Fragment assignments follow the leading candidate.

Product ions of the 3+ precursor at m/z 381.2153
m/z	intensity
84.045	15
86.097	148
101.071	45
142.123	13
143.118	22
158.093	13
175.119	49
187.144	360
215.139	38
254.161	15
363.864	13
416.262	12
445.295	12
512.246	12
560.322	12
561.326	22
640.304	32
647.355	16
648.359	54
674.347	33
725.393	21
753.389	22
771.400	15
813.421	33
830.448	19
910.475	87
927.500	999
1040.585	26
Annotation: y1 = 175.12, y3 = 416.26, y5 = 674.35, y6 = 830.45, y7 = 927.50, y8 = 1040.59, b2 = 215.14, y1-NH3 = 158.09, y6-NH3 = 813.42, y7-NH3 = 910.48, a2 = 187.14, PR internal = 254.16, PREE internal = 512.25, PREEQ internal = 640.30, PREEQL internal = 753.39, imm. E-H2O = 84.05, imm. L/I = 86.10, imm. Q = 101.07
Putative IDs:
#1 TLPREEQLR (prob. 99%)
Mods: none
Chemical formula: C48H84N16O16
Calculated mass: 1140.6251 Da
Precursor mass error: -0.9 ppm
Intensity explained: 91%
Bonds covered: 6 of 8
Measured neutral mass: 1140.624 Da
Order taken from the database: Q7-L8

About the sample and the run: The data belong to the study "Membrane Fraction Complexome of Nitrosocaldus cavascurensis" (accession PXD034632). Sample: Candidatus Nitrosocaldus cavascurensis. Recorded for this sample: material: cell membrane fraction; medium: freshwater medium with 1 mM ammonium chloride and 1 mM pyruvate; setting: bioreactor batch culture at 68 °C, pH 7.0; extract: n-dodecyl-beta-D-maltoside solubilized membrane proteins, blue-native PAGE gel bands. Digestion: trypsin. Which instrument? Q Exactive HF. Fragments with a clear isotope pattern were recalculated as singly charged ions.